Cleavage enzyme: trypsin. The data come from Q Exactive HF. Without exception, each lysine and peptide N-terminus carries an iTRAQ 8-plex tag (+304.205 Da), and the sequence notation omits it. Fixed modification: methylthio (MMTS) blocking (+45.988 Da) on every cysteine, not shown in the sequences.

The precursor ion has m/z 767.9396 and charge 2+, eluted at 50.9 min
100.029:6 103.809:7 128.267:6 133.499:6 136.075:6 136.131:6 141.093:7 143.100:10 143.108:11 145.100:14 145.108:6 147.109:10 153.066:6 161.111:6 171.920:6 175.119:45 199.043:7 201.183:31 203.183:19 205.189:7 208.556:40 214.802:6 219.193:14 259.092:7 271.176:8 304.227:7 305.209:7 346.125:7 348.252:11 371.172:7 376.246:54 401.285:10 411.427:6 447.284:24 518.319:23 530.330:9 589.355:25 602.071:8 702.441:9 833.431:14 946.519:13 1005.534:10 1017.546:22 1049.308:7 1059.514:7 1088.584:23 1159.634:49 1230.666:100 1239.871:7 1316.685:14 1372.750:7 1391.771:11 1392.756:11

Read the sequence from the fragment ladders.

Converting the precursor at m/z 767.9396 (2+) to neutral mass gives 1533.865 Da.

y ladder, read from the C-terminal end, beginning with water plus a proton (19.018):
y1 175.119: +156.101 = R
y3 401.285: +226.166 = a gap consistent with L/I + L/I
y4 530.330: +129.045 = E
y? 833.431: +303.101 = a gap, left open
y? 946.519: +113.088 = L/I
y? 1017.546: +71.027 = A
y? 1088.584: +71.038 = A
y? 1159.634: +71.050 = A
From the final y ion to the whole peptide (MH+): 375.24 = A with the terminal +304.21

Here is the b series, read from the N-terminus and starting from a proton (1.007):
b1 376.246: +375.239 = A with the terminal +304.21
b2 447.284: +71.038 = A
b3 518.319: +71.035 = A
b4 589.355: +71.036 = A
b5 702.441: +113.086 = L/I
b? 1005.534: +303.093 = a gap, left open

Reading, N- to C-terminus: AAAAL[303.093 Da]E[226.166 Da]R (unresolved stretches are given as masses). I and L are not distinguished.

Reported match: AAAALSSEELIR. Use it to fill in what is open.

- SSE: calculated 303.107, observed 303.093
- LI: calculated 226.168, observed 226.166
Whole peptide: calculated 1533.867 Da, measured 1533.865.

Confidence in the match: 0.99
Assignments:
175.119: y_1
259.092: internal EE
271.176: y_2-NH3
305.209: tag ion
346.125: internal SEE
348.252: a_1
376.246: b_1
401.285: y_3
447.284: b_2
518.319: b_3
530.330: y_4
589.355: b_4
702.441: b_5
833.431: y_7
946.519: y_8
1005.534: b_8
1017.546: y_9
1088.584: y_10
1159.634: y_11